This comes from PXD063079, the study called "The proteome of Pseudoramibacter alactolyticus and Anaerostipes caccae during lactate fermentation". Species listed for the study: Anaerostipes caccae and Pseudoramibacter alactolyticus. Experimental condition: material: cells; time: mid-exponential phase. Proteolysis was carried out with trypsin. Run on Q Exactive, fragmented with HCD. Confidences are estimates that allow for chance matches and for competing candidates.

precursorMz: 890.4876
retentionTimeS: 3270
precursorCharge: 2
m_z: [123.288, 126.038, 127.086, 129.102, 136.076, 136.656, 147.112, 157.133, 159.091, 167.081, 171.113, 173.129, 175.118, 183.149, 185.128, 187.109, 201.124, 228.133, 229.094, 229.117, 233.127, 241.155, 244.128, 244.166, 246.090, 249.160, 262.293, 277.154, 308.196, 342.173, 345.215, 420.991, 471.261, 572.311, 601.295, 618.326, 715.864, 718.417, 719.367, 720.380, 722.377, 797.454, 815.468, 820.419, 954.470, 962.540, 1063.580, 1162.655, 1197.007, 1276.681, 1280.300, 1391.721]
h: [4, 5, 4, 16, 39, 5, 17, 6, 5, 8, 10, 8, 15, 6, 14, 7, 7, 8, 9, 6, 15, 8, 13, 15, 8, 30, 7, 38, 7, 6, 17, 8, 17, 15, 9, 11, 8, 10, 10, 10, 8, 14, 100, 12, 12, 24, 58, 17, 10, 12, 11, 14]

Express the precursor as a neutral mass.
Take the m/z, subtract 1.00728, multiply what remains by 2, and you get 1778.961 Da.

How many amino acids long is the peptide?
Its length is 15 residues.

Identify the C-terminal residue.
K (lysine).

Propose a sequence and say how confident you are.
YLINNVTFPPLYTPK (confidence 99%)

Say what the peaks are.
mz,ion
147.11,y1
244.17,y2
345.22,y3
718.42,y6
815.47,y7
962.54,y8
1063.58,y9
1162.66,y10
1276.68,y11
277.15,b2
618.33,b5
129.10,y1-H2O
797.45,y7-H2O
601.30,b5-NH3
249.16,a2
173.13,internal VT-CO
201.12,internal VT
228.13,internal IN
229.09,internal NN
308.20,internal PPL
471.26,internal PPLY
572.31,internal PPLYT
136.08,Y immonium

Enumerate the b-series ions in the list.
b2 and b5.

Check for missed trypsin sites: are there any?
None were missed.

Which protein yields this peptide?
CDP-glycerol:poly(Glycerophosphate) glycerophosphotransferase (ANACAC_00191, B0M989, Anaerostipes caccae), residues 125 to 139.